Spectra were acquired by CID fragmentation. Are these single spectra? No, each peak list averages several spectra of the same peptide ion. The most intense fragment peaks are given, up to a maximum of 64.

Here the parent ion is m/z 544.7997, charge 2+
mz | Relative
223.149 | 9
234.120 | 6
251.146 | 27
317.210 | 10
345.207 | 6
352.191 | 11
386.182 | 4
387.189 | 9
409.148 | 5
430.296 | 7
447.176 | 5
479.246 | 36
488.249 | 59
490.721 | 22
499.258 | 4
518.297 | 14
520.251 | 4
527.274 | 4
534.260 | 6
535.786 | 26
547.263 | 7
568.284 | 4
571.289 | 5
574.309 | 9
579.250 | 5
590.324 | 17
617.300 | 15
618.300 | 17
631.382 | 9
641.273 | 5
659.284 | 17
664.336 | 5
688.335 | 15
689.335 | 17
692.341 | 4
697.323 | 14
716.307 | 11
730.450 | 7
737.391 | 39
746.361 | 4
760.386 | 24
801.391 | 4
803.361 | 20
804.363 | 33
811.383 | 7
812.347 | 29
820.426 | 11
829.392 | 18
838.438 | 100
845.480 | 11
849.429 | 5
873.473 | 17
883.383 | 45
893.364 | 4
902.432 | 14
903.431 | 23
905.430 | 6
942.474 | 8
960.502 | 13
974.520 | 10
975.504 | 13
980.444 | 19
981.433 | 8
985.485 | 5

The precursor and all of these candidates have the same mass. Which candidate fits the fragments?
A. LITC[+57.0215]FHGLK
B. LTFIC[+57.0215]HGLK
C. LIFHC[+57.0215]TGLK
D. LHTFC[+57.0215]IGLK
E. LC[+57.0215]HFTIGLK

Result: D, LHTFC[+57.0215]IGLK. For the b and y ions, the match counts are 5 for A, 5 for B, 5 for C, 13 for D and 7 for E.

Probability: 99%
Marked peaks: 317.210 [y3 +GLK], 430.296 [y4 +I], 590.324 [y5 +C[+57.0215]], 737.391 [y6 +F], 838.438 [y7 +T], 975.504 [y8 +H], 488.249 [y8++], 251.146 [b2 +LH], 352.191 [b3 +T], 499.258 [b4 +F], 659.284 [b5 +C[+57.0215]], 829.392 [b7 +IG], 942.474 [b8 +L], 820.426 [y7-H2O], 479.246 [y8-H2O++], 641.273 [b5-H2O], 811.383 [b7-H2O], 223.149 [a2], 801.391 [a7], 535.786 [precursor-H2O++], 386.182 [int HTF], 409.148 [int TFC[+57.0215]]